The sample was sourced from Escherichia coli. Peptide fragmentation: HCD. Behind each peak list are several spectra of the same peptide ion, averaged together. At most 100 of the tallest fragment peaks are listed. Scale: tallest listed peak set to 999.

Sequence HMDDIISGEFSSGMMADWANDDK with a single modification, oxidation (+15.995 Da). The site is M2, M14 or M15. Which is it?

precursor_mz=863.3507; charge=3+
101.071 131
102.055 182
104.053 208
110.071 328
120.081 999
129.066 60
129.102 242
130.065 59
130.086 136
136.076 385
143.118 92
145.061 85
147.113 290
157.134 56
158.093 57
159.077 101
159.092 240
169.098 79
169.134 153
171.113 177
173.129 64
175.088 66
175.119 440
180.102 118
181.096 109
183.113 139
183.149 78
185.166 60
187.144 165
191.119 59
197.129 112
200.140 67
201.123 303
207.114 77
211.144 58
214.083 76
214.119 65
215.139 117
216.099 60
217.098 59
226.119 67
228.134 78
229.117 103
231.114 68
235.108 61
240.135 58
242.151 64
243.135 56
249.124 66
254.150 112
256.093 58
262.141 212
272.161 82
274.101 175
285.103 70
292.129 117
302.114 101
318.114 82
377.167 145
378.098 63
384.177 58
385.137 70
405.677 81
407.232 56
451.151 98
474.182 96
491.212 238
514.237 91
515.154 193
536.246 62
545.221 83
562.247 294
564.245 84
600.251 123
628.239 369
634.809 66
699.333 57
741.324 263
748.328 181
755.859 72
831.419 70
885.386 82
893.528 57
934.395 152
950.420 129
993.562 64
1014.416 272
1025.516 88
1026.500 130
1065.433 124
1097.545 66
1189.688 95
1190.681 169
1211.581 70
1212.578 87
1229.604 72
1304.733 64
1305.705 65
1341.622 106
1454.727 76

The location is M2: HM[Oxidation]DDIISGEFSSGMMADWANDDK. For b5 at 628.239, b6 at 741.324 and b9 at 1014.416, M2 gives a match and placement on M14 gives none. Localization to M2 is in line with b5 at 628.239, b6 at 741.324 and b9 at 1014.416; localization to M15 is not.

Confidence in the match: confident
Identified fragments: 102.055: immonium E, 104.053: immonium M, 110.071: immonium H, 120.081: immonium F, 129.102: y1-H2O, 130.086: y1-NH3, 147.113: y1, 159.092: immonium W, 256.093: internal-SGE-H2O, 262.141: y2, 274.101: internal-SGE, 285.103: b2, 318.114: internal-MAD, 377.167: y3, 378.098: internal-M[Oxidation]DD, 405.677: b7-H2O²⁺, 451.151: b4-CH4SO, 474.182: y4-NH3, 491.212: y4, 515.154: b4, 545.221: y5-NH3, 562.247: y5, 564.245: b5-CH4SO, 600.251: a5, 628.239: b5, 741.324: b6, 748.328: y6, 885.386: b8, 934.395: y8, 950.420: b9-CH4SO, 1014.416: b9, 1065.433: y9